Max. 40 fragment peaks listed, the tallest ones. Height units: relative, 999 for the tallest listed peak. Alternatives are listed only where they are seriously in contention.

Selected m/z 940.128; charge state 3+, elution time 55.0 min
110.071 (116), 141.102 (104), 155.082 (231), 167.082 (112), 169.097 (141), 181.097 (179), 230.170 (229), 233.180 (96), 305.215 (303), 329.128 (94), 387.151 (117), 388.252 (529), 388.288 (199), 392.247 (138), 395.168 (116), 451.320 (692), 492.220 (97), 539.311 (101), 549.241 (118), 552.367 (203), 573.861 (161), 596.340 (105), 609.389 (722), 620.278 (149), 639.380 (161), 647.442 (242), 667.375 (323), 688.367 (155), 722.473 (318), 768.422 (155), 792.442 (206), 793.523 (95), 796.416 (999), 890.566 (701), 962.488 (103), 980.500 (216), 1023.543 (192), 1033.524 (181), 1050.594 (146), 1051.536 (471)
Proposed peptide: (+304.21)-SFGAEPSAPGGGGS(+79.97)PGAC(+57.02)PALGTK(+304.21) [99%]
Modified residues: a TMTpro tag on the N-terminus, phosphorylation on S14, carbamidomethylation on C18 and a TMTpro tag on K24
Monoisotopic mass: 2817.3654 Da
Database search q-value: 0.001
Protein match: Reticulon-3 (RTN3, O95197)
Protein positions: 17-40
Species: Homo sapiens
Annotation: 796.416 (b5), 609.389 (y3), 890.566 (y6), 451.320 (y1), 388.252 (y5-H2O++), 1051.536 (b8), 667.375 (b4), 722.473 (y4), 305.215 (intact tag), 155.082 (int. PG), 980.500 (b7), 552.367 (y2), 1023.543 (a8), 1033.524 (b8-H2O), 639.380 (a4), 768.422 (a5), 1050.594 (y7), 169.097 (int. AP), 392.247 (b1), 596.340 (b3), 141.102 (int. AP-CO), 962.488 (b7-H2O), 539.311 (b2), 329.128 (int. AC(+57.02)P)

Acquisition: Biological source: Homo sapiens. CSK lysis, reduction/alkylation, LysC/trypsin digestion, TMTpro 16plex labelling, pooling, high pH reversed-phase fractionation, Fe-NTA phosphopeptide enrichment; nanoLC on Aurora C18, 100 min gradient, Orbitrap Exploris 480 turboTMTpro, HCD. Peptides were generated by digestion with trypsin. Spectra were recorded on Orbitrap Exploris 480 using HCD fragmentation.